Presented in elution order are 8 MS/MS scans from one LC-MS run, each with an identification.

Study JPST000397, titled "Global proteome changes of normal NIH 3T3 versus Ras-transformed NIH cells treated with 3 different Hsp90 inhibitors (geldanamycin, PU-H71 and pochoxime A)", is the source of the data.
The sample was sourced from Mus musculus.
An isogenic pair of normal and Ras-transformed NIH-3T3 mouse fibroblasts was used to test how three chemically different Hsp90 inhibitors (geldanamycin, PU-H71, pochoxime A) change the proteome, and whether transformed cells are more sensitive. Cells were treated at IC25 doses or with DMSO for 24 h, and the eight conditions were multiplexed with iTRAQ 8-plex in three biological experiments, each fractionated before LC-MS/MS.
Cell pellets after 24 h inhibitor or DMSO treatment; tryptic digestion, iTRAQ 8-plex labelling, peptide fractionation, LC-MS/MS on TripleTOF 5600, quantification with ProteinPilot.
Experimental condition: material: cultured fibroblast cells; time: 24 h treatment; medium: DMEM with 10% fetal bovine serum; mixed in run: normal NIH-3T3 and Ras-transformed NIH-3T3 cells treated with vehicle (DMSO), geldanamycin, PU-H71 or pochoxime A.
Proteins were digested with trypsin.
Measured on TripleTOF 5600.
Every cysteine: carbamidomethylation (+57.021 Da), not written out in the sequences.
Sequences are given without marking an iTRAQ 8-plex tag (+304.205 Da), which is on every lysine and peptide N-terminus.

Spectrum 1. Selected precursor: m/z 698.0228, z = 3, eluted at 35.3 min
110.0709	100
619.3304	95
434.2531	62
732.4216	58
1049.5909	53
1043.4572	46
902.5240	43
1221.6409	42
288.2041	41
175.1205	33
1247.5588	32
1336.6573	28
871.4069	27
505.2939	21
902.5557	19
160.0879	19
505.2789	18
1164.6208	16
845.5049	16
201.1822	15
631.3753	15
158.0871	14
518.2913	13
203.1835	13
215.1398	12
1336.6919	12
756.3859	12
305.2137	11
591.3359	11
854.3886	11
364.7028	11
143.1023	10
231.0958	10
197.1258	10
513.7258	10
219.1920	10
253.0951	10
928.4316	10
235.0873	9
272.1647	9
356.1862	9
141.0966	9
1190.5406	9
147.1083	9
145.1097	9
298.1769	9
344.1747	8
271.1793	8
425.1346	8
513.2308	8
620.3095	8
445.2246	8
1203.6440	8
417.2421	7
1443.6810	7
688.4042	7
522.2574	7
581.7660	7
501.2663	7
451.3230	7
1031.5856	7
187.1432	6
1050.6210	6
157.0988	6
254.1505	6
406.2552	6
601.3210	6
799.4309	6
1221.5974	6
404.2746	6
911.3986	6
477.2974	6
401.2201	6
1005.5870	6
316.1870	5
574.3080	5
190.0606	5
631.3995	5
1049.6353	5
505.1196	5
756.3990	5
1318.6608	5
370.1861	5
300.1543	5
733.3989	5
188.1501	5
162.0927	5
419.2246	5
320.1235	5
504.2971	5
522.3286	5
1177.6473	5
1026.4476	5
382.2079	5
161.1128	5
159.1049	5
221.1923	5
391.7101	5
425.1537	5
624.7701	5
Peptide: EANHDGDFGITLTELR - high, 99%
Cleavages seen: 15 of 15
Neutral mass: 2091.047 Da
What each peak is: 175.1205 = y_1 +R; 288.2041 = y_2 +L; 417.2421 = y_3 +E; 518.2913 = y_4 +T; 631.3753 = y_5 +L; 316.1870 = y_5²⁺; 732.4216 = y_6 +T; 845.5049 = y_7 +I; 902.5240 = y_8 +G; 1049.5909 = y_9 +F; 1164.6208 = y_10 +D; 1221.6409 = y_11 +G; 1336.6573 = y_12 +D; 434.2531 = b_1 +E; 505.2939 = b_2 +A; 619.3304 = b_3 +N; 756.3990 = b_4 +H; 871.4069 = b_5 +D; 928.4316 = b_6 +G; 1043.4572 = b_7 +D; 1190.5406 = b_8 +F; 1247.5588 = b_9 +G; 271.1793 = y_2-NH3; 501.2663 = y_4-NH3; 1031.5856 = y_9-H2O; 574.3080 = y_10-NH3²⁺; 1203.6440 = y_11-H2O; 1318.6608 = y_12-H2O; 601.3210 = b_3-H2O; 370.1861 = b_4-NH3²⁺; 854.3886 = b_5-NH3; 911.3986 = b_6-NH3; 1026.4476 = b_7-NH3; 513.2308 = b_7-H2O²⁺; 513.7258 = b_7-NH3²⁺; 1443.6810 = b_11-H2O; 406.2552 = a_1; 477.2974 = a_2; 591.3359 = a_3; 187.1432 = int(IT-CO); 197.1258 = int(IT-H2O); 215.1398 = int(IT); 231.0958 = int(TE); 320.1235 = int(GDF); 419.2246 = int(FGIT); 445.2246 = int(TLTE); 110.0709 = imm H; 305.2137 = intact tag

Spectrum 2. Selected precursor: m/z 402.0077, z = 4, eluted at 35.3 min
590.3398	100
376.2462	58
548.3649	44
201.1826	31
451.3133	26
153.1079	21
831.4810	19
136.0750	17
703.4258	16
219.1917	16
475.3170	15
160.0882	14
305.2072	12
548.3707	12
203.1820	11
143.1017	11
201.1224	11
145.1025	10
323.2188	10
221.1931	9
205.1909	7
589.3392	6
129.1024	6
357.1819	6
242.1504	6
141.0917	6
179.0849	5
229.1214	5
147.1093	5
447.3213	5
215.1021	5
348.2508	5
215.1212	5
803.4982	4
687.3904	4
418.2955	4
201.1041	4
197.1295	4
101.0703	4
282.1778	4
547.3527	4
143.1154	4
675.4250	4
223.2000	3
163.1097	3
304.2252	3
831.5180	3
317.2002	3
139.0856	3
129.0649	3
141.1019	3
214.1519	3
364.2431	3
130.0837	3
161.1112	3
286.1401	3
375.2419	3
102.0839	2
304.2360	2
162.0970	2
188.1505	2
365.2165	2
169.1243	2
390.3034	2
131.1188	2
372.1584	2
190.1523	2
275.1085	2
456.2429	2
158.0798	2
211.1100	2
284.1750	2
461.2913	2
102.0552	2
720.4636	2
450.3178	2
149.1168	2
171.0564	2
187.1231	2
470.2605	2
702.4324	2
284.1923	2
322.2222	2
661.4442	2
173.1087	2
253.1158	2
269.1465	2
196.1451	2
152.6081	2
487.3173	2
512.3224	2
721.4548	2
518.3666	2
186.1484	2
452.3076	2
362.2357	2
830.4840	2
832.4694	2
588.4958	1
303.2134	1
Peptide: AVDLQILPK - high, 99%
Cleavages seen: 8 of 8
Neutral mass: 1604.002 Da
What each peak is: 451.3133 = y_1 +K; 548.3707 = y_2 +P; 661.4442 = y_3 +L; 376.2462 = b_1 +A; 475.3170 = b_2 +V; 590.3398 = b_3 +D; 703.4258 = b_4 +L; 831.4810 = b_5 +Q; 348.2508 = a_1; 447.3213 = a_2; 675.4250 = a_4; 456.2429 = int(VDLQ); 470.2605 = int(DLQI); 101.0703 = imm Q; 305.2072 = intact tag

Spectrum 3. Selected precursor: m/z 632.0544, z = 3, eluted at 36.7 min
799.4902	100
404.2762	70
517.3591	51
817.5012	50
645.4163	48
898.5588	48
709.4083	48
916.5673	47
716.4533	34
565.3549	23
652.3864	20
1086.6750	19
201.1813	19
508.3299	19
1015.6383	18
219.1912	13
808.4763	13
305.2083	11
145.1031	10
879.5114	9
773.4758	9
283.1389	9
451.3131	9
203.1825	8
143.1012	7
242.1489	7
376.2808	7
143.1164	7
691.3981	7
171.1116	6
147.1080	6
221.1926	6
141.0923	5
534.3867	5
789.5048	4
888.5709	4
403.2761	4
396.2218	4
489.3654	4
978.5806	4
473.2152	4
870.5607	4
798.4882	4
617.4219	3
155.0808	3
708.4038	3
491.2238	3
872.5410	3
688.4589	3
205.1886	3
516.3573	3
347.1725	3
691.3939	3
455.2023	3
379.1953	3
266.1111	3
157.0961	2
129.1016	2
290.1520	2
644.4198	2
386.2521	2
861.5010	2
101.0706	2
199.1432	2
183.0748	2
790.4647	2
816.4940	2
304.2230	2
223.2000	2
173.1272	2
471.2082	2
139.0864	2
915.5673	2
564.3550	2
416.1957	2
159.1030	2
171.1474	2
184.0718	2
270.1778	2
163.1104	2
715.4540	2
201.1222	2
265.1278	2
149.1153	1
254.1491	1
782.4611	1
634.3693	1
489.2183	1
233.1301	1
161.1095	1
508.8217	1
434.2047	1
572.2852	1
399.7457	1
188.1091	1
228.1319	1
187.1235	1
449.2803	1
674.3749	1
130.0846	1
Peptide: VLQATVVAVGSGGK - high, 99%
Cleavages seen: 13 of 13
Neutral mass: 1893.141 Da
What each peak is: 451.3131 = y_1 +K; 508.3299 = y_2 +G; 565.3549 = y_3 +G; 652.3864 = y_4 +S; 709.4083 = y_5 +G; 808.4763 = y_6 +V; 879.5114 = y_7 +A; 978.5806 = y_8 +V; 404.2762 = b_1 +V; 517.3591 = b_2 +L; 645.4163 = b_3 +Q; 716.4533 = b_4 +A; 817.5012 = b_5 +T; 916.5673 = b_6 +V; 1015.6383 = b_7 +V; 1086.6750 = b_8 +A; 691.3981 = y_5-H2O; 790.4647 = y_6-H2O; 861.5010 = y_7-H2O; 799.4902 = b_5-H2O; 898.5588 = b_6-H2O; 376.2808 = a_1; 489.3654 = a_2; 617.4219 = a_3; 688.4589 = a_4; 789.5048 = a_5; 888.5709 = a_6; 129.1016 = int(VG-CO); 143.1164 = int(VA-CO); 157.0961 = int(VG); 171.1116 = int(VA); 171.1474 = int(VV-CO); 173.1272 = int(TV-CO); 199.1432 = int(VV); 201.1222 = int(TV); 228.1319 = int(AVG); 242.1489 = int(LQ); 270.1778 = int(VVA); 101.0706 = imm Q; 305.2083 = intact tag

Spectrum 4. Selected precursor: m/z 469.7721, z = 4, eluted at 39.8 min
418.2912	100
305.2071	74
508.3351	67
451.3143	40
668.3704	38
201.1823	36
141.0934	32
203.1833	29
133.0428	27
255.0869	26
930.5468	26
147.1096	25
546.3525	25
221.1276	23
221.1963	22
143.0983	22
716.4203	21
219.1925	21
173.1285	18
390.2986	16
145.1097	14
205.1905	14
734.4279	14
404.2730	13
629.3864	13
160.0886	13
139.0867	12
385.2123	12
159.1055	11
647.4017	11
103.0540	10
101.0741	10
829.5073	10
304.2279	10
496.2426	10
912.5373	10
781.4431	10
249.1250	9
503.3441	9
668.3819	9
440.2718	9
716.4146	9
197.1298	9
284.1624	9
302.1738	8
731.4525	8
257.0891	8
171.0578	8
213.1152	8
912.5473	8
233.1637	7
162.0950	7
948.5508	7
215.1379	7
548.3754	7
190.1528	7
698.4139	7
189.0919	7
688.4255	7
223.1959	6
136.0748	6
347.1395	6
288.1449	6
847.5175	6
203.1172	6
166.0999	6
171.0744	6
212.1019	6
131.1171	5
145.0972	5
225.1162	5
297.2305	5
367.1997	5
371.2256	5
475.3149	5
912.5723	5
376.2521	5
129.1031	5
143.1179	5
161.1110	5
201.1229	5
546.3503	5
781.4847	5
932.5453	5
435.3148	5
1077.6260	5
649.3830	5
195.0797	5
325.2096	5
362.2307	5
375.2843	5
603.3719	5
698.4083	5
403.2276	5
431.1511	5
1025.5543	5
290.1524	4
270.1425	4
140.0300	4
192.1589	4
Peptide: IQTSITFLCGK - high, 99%
Cleavages seen: 10 of 10
Neutral mass: 1875.059 Da
What each peak is: 451.3143 = y_1 +K; 508.3351 = y_2 +G; 668.3704 = y_3 +C; 781.4431 = y_4 +L; 418.2912 = b_1 +I; 546.3525 = b_2 +Q; 647.4017 = b_3 +T; 734.4279 = b_4 +S; 847.5175 = b_5 +I; 948.5508 = b_6 +T; 629.3864 = b_3-H2O; 716.4203 = b_4-H2O; 829.5073 = b_5-H2O; 930.5468 = b_6-H2O; 1077.6260 = b_7-H2O; 390.2986 = a_1; 133.0428 = imm C(cam)

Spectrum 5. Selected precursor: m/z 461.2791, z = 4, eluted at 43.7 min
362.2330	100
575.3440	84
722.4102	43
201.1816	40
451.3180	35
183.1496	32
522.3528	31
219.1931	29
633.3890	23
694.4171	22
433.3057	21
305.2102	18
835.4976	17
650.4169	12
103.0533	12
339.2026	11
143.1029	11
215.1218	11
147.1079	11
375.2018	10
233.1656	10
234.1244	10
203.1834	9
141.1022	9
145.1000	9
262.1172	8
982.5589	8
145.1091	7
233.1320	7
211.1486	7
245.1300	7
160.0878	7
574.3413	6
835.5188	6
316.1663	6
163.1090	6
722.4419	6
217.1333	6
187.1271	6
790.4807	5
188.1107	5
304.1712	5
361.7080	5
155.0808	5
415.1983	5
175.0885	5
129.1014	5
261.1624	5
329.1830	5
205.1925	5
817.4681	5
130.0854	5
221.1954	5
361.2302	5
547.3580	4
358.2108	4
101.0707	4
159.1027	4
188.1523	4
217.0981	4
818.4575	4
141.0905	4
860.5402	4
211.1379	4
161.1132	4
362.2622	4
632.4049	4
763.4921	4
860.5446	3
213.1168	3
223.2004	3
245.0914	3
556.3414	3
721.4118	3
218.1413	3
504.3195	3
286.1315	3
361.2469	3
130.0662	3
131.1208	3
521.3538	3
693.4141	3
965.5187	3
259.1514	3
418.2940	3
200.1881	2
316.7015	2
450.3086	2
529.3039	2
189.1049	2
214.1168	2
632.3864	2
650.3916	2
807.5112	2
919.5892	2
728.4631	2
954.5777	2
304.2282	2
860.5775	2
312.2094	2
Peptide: GVNFLFPIQAK - high, 99%
Cleavages seen: 9 of 10
Neutral mass: 1841.087 Da
What each peak is: 451.3180 = y_1 +K; 522.3528 = y_2 +A; 650.4169 = y_3 +Q; 763.4921 = y_4 +I; 860.5446 = y_5 +P; 504.3195 = y_6²⁺ +F; 362.2330 = b_1 +G; 575.3440 = b_3 +VN; 722.4102 = b_4 +F; 835.4976 = b_5 +L; 982.5589 = b_6 +F; 632.4049 = y_3-H2O; 633.3890 = y_3-NH3; 818.4575 = b_5-NH3; 433.3057 = a_2; 547.3580 = a_3; 694.4171 = a_4; 214.1168 = int(VN); 217.1333 = int(FP-CO); 234.1244 = int(NF-CO); 245.1300 = int(FP); 262.1172 = int(NF); 339.2026 = int(PIQ); 358.2108 = int(LFP); 375.2018 = int(NFL); 101.0707 = imm Q; 305.2102 = intact tag

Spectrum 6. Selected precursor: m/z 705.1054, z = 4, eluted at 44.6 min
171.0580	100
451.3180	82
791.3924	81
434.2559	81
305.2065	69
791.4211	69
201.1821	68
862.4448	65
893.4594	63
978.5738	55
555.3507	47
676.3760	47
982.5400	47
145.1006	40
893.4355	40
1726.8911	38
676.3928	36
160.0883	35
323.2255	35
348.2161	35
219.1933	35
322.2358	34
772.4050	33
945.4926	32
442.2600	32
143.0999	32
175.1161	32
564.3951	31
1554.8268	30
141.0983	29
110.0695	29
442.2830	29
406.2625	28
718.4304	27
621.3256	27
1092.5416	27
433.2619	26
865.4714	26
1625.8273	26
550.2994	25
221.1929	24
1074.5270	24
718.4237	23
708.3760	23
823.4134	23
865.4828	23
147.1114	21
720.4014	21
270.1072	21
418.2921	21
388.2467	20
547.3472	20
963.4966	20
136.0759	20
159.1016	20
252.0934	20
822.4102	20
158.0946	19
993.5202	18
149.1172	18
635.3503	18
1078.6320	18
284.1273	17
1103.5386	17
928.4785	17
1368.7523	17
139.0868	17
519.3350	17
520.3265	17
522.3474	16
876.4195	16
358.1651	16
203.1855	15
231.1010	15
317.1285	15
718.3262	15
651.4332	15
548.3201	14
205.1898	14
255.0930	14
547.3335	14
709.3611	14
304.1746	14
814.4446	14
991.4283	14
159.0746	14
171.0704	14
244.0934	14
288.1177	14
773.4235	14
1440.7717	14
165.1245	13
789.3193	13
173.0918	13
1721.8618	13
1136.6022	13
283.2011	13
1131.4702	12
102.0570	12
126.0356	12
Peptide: ELEDATETADAMNREVSSLK - fairly high, 90%
Cleavages seen: 10 of 19
Neutral mass: 2816.392 Da
What each peak is: 451.3180 = y_1 +K; 564.3951 = y_2 +L; 651.4332 = y_3 +S; 434.2559 = b_1 +E; 547.3335 = b_2 +L; 676.3760 = b_3 +E; 791.4211 = b_4 +D; 862.4448 = b_5 +A; 963.4966 = b_6 +T; 1092.5416 = b_7 +E; 945.4926 = b_6-H2O; 1074.5270 = b_7-H2O; 406.2625 = a_1; 519.3350 = a_2; 270.1072 = int(DAT-H2O); 288.1177 = int(DAT); 317.1285 = int(AMN)

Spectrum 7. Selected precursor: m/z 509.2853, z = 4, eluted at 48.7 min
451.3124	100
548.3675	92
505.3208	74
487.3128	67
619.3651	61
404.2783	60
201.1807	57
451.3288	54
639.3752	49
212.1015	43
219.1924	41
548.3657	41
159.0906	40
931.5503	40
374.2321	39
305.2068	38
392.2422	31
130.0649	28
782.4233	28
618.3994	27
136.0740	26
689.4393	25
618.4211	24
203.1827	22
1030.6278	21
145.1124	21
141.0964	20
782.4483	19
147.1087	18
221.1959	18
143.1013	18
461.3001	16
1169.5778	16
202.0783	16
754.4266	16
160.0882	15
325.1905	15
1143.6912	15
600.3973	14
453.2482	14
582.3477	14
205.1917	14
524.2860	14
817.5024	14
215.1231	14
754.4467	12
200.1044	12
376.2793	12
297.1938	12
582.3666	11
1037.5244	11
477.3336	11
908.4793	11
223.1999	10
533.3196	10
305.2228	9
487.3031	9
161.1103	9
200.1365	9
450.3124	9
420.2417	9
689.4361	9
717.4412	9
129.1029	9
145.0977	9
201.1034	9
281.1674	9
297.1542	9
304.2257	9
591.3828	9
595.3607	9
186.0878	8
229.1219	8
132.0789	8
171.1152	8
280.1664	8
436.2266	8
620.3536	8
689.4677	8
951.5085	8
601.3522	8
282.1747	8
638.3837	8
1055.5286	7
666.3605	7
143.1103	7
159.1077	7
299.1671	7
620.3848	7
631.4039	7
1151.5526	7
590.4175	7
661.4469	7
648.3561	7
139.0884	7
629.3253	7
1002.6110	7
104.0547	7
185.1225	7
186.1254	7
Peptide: SLNYWSNLLGMK - high, 99%
Cleavages seen: 9 of 11
Neutral mass: 2033.112 Da
What each peak is: 451.3124 = y_1 +K; 582.3666 = y_2 +M; 639.3752 = y_3 +G; 392.2422 = b_1 +S; 505.3208 = b_2 +L; 619.3651 = b_3 +N; 782.4233 = b_4 +Y; 1055.5286 = b_6 +WS; 1169.5778 = b_7 +N; 487.3128 = b_2-H2O; 601.3522 = b_3-H2O; 1037.5244 = b_6-H2O; 1151.5526 = b_7-H2O; 477.3336 = a_2; 591.3828 = a_3; 754.4266 = a_4; 104.0547 = imm M; 136.0740 = imm Y; 159.0906 = imm W; 305.2068 = intact tag

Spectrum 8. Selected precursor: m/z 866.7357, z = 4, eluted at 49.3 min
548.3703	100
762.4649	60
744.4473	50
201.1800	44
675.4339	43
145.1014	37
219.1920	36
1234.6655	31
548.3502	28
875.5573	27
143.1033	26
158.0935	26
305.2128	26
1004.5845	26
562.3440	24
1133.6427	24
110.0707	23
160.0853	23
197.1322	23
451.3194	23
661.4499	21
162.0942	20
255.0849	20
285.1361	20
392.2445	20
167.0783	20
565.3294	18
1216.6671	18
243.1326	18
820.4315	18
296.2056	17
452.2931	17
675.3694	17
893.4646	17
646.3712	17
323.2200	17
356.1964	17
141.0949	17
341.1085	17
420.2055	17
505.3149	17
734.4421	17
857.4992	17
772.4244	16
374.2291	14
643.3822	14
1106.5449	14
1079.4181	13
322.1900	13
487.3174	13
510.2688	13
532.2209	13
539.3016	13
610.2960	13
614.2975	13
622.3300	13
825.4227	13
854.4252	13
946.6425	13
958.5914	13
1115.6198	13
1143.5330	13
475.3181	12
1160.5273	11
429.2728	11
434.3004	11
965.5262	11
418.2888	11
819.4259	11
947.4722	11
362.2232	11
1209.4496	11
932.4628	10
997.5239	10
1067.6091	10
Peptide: SLGLSLEETPVVFENVSFHQATILPK - fairly high, 90%
Cleavages seen: 12 of 25
Neutral mass: 3462.914 Da
What each peak is: 451.3194 = y_1 +K; 548.3703 = y_2 +P; 661.4499 = y_3 +L; 946.6425 = y_6 +ATI; 1115.6198 = y_17²⁺; 392.2445 = b_1 +S; 562.3440 = b_3 +LG; 675.4339 = b_4 +L; 762.4649 = b_5 +S; 875.5573 = b_6 +L; 1004.5845 = b_7 +E; 1133.6427 = b_8 +E; 1234.6655 = b_9 +T; 487.3174 = b_2-H2O; 744.4473 = b_5-H2O; 1216.6671 = b_9-H2O; 110.0707 = imm H; 305.2128 = intact tag